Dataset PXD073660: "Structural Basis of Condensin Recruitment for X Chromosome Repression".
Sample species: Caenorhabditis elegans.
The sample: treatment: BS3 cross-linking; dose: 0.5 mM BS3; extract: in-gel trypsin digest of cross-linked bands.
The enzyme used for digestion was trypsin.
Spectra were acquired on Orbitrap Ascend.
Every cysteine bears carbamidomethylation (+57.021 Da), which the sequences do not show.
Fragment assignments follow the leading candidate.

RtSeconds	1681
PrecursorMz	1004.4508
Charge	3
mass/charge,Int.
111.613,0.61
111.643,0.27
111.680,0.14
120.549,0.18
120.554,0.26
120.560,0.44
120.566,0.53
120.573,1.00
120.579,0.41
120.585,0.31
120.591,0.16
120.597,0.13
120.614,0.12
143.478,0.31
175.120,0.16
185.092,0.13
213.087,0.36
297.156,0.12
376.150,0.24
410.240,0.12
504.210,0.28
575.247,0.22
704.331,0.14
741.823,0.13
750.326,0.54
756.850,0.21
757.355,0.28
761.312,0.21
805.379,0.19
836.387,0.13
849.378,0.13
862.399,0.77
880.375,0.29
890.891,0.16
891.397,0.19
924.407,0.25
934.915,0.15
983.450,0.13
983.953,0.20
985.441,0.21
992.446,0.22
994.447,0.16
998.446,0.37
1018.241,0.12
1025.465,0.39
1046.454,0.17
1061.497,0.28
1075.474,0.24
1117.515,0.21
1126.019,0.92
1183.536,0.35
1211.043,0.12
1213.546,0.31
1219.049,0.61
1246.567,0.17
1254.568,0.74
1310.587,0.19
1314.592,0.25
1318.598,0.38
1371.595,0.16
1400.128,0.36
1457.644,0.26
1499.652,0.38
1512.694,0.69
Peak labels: {"175.120": "y1", "185.092": "a2", "213.087": "b2", "376.150": "b3", "504.210": "b4", "575.247": "b5", "704.331": "y6", "741.823": "b13-NH3++", "750.326": "b13++", "756.850": "y14++", "757.355": "y14++ 13C", "761.312": "b7", "805.379": "y7", "849.378": "b15++", "862.399": "y8", "890.891": "b16-H2O++", "891.397": "b16-NH3++", "934.915": "y17++", "983.450": "y18++", "983.953": "y18++ 13C", "998.446": "p-H2O+++", "1025.465": "y9", "1046.454": "b9", "1061.497": "y19++", "1075.474": "b19++", "1117.515": "y20-NH3++", "1126.019": "y20++", "1183.536": "y21++", "1213.546": "y11", "1219.049": "y22++", "1254.568": "y23++", "1314.592": "y12", "1318.598": "y24++", "1371.595": "b12", "1400.128": "y25++", "1457.644": "y26++", "1499.652": "b13", "1512.694": "y14"}
Candidate peptides:
#1 PDYQAADERPNNQPTTSTYGTANTENR: 0.99
Modifications: none
Precursor error: +0.6 ppm
Intensity explained: 63%
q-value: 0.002
Organism: Caenorhabditis elegans
Measured neutral mass: 3010.331 Da
Cleavage: one end was not made by the enzyme
Residues whose order the peaks leave open: P14-T15, S17-T18, A22-N26